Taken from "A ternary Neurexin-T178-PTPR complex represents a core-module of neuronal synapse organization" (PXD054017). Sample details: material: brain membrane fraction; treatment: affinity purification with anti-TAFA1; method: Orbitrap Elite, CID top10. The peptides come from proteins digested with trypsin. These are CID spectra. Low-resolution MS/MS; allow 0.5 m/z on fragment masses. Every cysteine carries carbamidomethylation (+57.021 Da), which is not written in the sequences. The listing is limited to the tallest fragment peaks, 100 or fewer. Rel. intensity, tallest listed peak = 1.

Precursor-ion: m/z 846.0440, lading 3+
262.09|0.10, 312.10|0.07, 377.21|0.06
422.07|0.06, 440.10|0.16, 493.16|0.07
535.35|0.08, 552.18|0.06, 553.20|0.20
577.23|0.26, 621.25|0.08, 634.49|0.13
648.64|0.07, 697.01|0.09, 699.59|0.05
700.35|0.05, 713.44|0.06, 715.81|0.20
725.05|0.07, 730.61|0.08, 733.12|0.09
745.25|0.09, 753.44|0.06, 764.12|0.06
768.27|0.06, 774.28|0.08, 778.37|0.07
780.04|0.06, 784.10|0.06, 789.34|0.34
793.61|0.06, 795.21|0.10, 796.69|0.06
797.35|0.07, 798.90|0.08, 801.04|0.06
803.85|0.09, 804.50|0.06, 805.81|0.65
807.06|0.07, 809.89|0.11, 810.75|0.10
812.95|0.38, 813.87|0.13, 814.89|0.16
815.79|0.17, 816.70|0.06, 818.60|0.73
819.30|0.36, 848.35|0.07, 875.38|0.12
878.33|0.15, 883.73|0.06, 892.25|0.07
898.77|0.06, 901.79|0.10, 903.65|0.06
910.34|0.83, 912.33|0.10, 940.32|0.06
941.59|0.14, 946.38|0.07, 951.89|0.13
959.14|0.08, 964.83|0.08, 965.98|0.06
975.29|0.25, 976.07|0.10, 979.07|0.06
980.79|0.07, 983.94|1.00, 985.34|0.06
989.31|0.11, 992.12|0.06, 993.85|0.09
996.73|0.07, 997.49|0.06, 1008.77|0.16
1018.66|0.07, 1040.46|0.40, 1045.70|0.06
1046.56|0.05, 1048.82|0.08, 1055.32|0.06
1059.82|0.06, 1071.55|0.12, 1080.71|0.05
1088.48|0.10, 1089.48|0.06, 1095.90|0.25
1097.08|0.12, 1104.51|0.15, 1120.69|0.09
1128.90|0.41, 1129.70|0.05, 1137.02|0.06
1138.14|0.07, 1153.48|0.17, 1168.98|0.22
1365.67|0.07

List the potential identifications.
QAEQLFNQM(ox)YNPAHNIEDDSR
Confidence: confident
Could also be: none found

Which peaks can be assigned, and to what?
262.09: y2
312.10: b3-NH3
377.21: y3
440.10: b4-NH3
553.20: b5-NH3
577.23: y10++
621.25: y5
634.49: y11++
715.81: y12++
789.34: y13++
848.35: y7
910.34: y15++
941.59: b8-H2O
983.94: y16++
985.34: y8
1040.46: y17++
1071.55: b18-H2O++
1080.71: b18++
1088.48: b9-H2O
1104.51: y18++
1128.90: b19-H2O++
1138.14: b19++
1153.48: y10
1168.98: y19++